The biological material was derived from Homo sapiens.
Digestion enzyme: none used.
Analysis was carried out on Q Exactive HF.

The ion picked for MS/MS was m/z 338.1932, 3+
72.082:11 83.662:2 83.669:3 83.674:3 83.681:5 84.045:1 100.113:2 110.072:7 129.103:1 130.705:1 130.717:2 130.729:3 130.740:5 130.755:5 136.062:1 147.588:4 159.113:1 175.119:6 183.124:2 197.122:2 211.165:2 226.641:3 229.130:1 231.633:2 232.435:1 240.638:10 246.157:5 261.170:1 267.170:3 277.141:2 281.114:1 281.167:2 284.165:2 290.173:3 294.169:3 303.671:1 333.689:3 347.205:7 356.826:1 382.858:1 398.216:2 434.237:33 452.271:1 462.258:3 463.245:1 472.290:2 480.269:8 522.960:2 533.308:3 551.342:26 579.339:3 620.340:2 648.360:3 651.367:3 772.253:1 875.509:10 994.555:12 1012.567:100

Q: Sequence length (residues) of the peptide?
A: 9 residues in total.

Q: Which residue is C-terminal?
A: R, that is, arginine.

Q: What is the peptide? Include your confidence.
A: HRVSVSTAR - 0.99

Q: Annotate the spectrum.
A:
* 175.119 = y1
* 246.157 = y2
* 347.205 = y3
* 434.237 = y4
* 533.308 = y5
* 620.340 = y6
* 875.509 = y8
* 294.169 = b2
* 147.588 = b2 2+
* 197.122 = b3 2+
* 480.269 = b4
* 240.638 = b4 2+
* 579.339 = b5
* 290.173 = b5 2+
* 333.689 = b6 2+
* 229.130 = y2-NH3
* 277.141 = b2-NH3
* 462.258 = b4-H2O
* 463.245 = b4-NH3
* 231.633 = b4-H2O 2+
* 281.167 = b5-H2O 2+
* 648.360 = b6-H2O
* 452.271 = a4
* 551.342 = a5
* 1012.567 = precursor
* 72.082 = imm(V)
* 110.072 = imm(H)

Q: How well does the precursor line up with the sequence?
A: The m/z should be 338.1931 in theory, so the error is +0.4 ppm.

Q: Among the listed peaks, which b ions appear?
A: b2, b3, b4, b5 and b6.

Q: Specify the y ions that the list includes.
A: y1, y2, y3, y4, y5, y6 and y8.